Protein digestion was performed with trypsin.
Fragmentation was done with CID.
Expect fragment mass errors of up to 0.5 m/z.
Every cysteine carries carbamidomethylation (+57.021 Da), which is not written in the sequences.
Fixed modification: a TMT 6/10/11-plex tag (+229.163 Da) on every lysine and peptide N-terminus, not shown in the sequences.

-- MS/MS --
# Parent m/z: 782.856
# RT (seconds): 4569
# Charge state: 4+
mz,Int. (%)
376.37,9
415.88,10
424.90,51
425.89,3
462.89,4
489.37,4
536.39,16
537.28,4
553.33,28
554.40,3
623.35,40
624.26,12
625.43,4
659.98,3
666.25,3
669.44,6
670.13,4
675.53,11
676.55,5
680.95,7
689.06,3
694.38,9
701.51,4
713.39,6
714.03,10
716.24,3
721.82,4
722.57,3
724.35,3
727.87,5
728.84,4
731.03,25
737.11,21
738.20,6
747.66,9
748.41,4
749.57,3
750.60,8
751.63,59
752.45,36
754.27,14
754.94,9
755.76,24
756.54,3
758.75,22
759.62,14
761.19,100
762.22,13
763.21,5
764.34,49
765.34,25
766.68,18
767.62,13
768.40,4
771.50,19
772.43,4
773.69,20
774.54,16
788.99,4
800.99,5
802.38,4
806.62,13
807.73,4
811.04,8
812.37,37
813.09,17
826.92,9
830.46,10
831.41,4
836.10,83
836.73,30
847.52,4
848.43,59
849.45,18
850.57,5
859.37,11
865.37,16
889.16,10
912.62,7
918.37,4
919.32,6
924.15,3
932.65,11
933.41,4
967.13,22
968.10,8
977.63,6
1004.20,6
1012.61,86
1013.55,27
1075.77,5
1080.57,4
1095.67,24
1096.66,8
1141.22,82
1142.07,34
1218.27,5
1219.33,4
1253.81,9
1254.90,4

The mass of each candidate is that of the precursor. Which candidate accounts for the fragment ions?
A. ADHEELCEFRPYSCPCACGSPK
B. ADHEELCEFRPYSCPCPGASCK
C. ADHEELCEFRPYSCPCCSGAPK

(B)

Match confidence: secure, 99%
Interpreted peaks:
376.37  y1
424.90  y6^2
536.39  y2
537.28  y2 13C
553.33  b3
554.40  b3 13C
623.35  y3
624.26  y3 13C
675.53  b14^3
694.38  y4
751.63  y5
752.45  y5 13C
758.75  y11^2 or b10^2
761.19  b16^3
773.69  y17^3
812.37  b18^3
836.10  b19^3
848.43  y6
849.45  y6 13C
865.37  b20^3
889.16  b12^2
932.65  b13^2
1012.61  b14^2
1141.22  b16^2
1218.27  b18^2
1253.81  b19^2